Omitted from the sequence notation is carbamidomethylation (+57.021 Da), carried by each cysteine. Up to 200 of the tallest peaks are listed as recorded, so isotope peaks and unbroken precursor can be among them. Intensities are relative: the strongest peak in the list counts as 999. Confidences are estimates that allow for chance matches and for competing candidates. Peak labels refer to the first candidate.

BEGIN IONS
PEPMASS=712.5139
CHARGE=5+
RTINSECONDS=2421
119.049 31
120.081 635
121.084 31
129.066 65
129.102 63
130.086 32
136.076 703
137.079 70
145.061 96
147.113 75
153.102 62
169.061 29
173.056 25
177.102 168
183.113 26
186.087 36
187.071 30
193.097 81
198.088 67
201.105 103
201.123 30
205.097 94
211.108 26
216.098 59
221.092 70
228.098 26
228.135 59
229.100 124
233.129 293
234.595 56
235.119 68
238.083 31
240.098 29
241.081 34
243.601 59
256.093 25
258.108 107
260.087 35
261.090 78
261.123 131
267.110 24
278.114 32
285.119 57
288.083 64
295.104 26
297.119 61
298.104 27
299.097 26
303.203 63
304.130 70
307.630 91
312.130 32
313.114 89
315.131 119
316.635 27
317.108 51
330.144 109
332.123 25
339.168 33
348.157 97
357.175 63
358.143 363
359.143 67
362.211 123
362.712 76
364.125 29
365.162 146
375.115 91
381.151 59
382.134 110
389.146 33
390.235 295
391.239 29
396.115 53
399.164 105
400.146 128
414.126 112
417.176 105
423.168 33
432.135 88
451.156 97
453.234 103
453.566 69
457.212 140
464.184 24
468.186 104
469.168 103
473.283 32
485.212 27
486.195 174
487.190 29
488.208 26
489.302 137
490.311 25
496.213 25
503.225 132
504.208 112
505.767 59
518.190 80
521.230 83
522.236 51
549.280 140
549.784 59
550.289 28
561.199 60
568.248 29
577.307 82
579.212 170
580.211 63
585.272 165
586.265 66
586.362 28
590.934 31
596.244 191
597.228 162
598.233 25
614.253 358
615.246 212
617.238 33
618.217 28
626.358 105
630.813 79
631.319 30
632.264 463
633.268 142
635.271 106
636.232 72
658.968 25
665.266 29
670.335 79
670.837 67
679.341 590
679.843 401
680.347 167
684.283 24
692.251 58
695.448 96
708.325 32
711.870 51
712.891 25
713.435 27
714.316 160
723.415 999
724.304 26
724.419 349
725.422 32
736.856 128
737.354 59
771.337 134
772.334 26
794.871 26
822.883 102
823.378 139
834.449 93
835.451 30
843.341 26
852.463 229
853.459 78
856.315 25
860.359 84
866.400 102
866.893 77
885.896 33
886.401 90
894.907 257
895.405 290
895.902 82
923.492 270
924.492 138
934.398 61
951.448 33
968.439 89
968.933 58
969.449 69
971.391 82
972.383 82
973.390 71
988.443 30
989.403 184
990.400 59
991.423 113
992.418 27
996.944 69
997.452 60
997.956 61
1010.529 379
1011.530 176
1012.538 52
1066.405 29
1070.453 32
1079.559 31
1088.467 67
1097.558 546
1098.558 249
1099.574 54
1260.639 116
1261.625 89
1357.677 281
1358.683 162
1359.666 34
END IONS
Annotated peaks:
y1 +K: 147.113
y3 +GV: 303.203
y4 +S: 390.235
y5 +V: 489.302
y6 +H: 626.358
y7 +P: 723.415
y7++: 362.211
y8 +E: 852.463
y9 +A: 923.492
y10 +S: 1010.529
y10++: 505.767
y11 +S: 1097.558
y11++: 549.280
y12 +Y: 1260.639
y12++: 630.813
y13 +P: 1357.677
y13++: 679.341
y13+++: 453.234
y14++ +D: 736.856
y16++ +GD: 822.883
y17++ +S: 866.400
y18++ +G: 894.907
y19++ +F: 968.439
y20++ +G: 996.944
b2 +QG: 186.087
b4 +SG: 330.144
b5 +S: 417.176
b6 +S: 504.208
b7 +Q: 632.264
b9 +PM: 860.359
b10 +E: 989.403
b11 +V: 1088.467
y1-H2O: 129.102
y1-NH3: 130.086
y8-H2O: 834.449
y11-H2O: 1079.559
y13-H2O++: 670.335
y18-H2O++: 885.896
y18-NH3++: 886.401
y20-NH3++: 988.443
b2-NH3: 169.061
b3-NH3: 256.093
b4-H2O: 312.130
b4-NH3: 313.114
b5-H2O: 399.164
b5-NH3: 400.146
b6-H2O: 486.195
b7-H2O: 614.253
b7-NH3: 615.246
b9-NH3: 843.341
b10-H2O: 971.391
b10-NH3: 972.383
b11-H2O: 1070.453
int GS: 145.061
int GD: 173.056
int GF-CO: 177.102
int EG: 187.071
int GY-CO: 193.097
int SQ-H2O: 198.088
int PM-CO: 201.105
int GF: 205.097
int SQ: 216.098
int GY: 221.092
int VQ: 228.135
int PM: 229.100
int PY-CO: 233.129
int PH: 235.119
int QE-H2O: 240.098
int QE: 258.108
int SGD: 260.087
int ME: 261.090
int PY: 261.123
int GYG: 278.114
int GDD: 288.083
int QEG-H2O: 297.119
int QEG: 315.131
int GSGD: 317.108
int EVQ-H2O: 339.168
int PYS: 348.157
int EVQ: 357.175
int PME: 358.143
int SGDD: 375.115
int PMEV: 457.212
int PHVSGV: 577.307
int PMEVQ: 585.272
int PYSSAE: 635.271
int PMEVQE: 714.316
Imm-F: 120.081
Imm-Y: 136.076
Imm-F isotope: 121.084
Imm-Y isotope: 137.079
int PME isotope: 359.143
y7++ isotope: 362.712
y4 isotope: 391.239
y13+++ isotope: 453.566
y11++ isotope: 549.784
y11++ 2nd isotope: 550.289
y12++ isotope: 631.319
b7 isotope: 633.268
y13-H2O++ isotope: 670.837
y13++ isotope: 679.843
y13++ 2nd isotope: 680.347
y7 isotope: 724.419
y7 2nd isotope: 725.422
y14++ isotope: 737.354
y16++ isotope: 823.378
y8-H2O isotope: 835.451
y8 isotope: 853.459
y18++ isotope: 895.405
y18++ 2nd isotope: 895.902
y9 isotope: 924.492
y19++ isotope: 968.933
b10-NH3 isotope: 973.390
b10 isotope: 990.400
y20++ isotope: 997.452
y20++ 2nd isotope: 997.956
y10 isotope: 1011.530
y10 2nd isotope: 1012.538
y11 isotope: 1098.558
y13 isotope: 1358.683
Best candidate: QGSGSSQPMEVQEGYGFGSGDDPYSSAEPHVSGVK as its M+1 isotope (prob. 90%)
Formula: C150H221N41O58S
Theoretical neutral mass: 3556.5325 Da
Explained intensity: 79%
From protein: Transcription intermediary factor 1-beta (TRIM28, Q13263)
Neutral mass: 3557.533 Da (M+1 peak)
Residues whose order the peaks leave open: Q1-G2, S3-G4, P8-M9, Q12-Y15, G20-D21, G33-V34

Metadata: The material is from Homo sapiens. The enzyme used for digestion was trypsin. Peptide fragmentation: HCD.